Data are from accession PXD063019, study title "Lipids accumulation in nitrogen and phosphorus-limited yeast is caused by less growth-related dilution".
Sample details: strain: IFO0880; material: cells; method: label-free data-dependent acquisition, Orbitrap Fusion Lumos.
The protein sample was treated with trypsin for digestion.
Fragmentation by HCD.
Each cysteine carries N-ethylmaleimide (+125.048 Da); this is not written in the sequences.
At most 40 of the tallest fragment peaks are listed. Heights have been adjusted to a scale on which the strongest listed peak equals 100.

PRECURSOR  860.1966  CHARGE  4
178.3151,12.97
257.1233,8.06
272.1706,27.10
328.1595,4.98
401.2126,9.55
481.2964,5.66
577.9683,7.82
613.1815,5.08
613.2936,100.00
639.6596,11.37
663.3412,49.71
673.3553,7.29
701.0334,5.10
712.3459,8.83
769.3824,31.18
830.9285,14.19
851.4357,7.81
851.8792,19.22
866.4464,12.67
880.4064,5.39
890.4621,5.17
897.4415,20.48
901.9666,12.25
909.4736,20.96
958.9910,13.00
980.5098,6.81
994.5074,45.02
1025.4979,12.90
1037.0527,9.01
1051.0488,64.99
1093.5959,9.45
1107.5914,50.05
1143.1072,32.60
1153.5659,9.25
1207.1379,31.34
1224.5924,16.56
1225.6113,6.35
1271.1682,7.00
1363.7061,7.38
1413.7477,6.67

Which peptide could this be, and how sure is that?
LPSDRPRPTNPNPFAAANALIAQQQGVPDEPR (0.99)

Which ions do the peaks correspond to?
257.1233 internal QQ, 272.1706 y2, 328.1595 internal AQQ, 401.2126 y3, 577.9683 b16³⁺, 613.2936 y5, 639.6596 b18³⁺, 663.3412 b19³⁺, 673.3553 b12²⁺, 701.0334 b20³⁺, 769.3824 y7, 830.9285 b15²⁺, 866.4464 b16²⁺, 880.4064 y8-NH3, 890.4621 b25³⁺, 897.4415 y8, 901.9666 b17²⁺, 909.4736 b26³⁺, 958.9910 b18²⁺, 994.5074 b19²⁺, 1025.4979 y9, 1051.0488 b20²⁺, 1107.5914 b21²⁺, 1143.1072 b22²⁺, 1153.5659 y10, 1207.1379 b23²⁺, 1224.5924 y11, 1271.1682 b24²⁺, 1363.7061 b26²⁺

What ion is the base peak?
The peak at m/z 613.2936 is y5: the last 5 residues (PDEPR), charge 1+.

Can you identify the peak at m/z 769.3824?
It is y7 at m/z 769.3824: the last 7 residues (GVPDEPR), charge 1+.

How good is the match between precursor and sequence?
Expected m/z 860.1973; deviation -0.8 ppm.